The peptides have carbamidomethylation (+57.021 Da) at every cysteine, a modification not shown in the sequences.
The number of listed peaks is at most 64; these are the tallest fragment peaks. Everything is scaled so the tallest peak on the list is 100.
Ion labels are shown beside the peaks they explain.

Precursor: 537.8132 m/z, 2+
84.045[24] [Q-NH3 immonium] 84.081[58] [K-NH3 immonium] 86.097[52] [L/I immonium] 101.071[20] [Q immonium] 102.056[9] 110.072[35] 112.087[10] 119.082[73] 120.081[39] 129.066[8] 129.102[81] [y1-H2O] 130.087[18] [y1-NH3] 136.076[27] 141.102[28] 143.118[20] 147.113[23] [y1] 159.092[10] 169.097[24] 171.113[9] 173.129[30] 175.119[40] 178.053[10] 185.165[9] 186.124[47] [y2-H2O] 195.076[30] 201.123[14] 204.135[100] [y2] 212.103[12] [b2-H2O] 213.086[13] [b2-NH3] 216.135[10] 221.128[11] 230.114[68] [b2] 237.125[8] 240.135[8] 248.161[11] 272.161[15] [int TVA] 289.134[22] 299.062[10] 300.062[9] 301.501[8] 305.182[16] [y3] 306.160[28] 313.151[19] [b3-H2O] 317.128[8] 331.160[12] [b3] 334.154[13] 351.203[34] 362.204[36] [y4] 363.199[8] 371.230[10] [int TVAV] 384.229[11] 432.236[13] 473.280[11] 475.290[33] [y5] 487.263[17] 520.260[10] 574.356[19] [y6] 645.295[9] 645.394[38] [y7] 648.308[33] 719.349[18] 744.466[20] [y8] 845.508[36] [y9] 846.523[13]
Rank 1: TQTVAVLGTGK
Chance of being right: 99%
Close rivals: -
Modified residues: none
Formula: C46H83N13O16
Precursor mass error: +3.5 ppm
Bonds covered: 9 of 10
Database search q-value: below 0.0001
Taxon: Streptomyces peucetius
Residues the ladder does not order: T1-Q2

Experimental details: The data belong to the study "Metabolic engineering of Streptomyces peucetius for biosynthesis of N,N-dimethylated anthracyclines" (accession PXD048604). The sample analysed here came from Streptomyces peucetius subsp. caesius. Digestion: trypsin. Instrument: Q Exactive HF (fragmentation by HCD).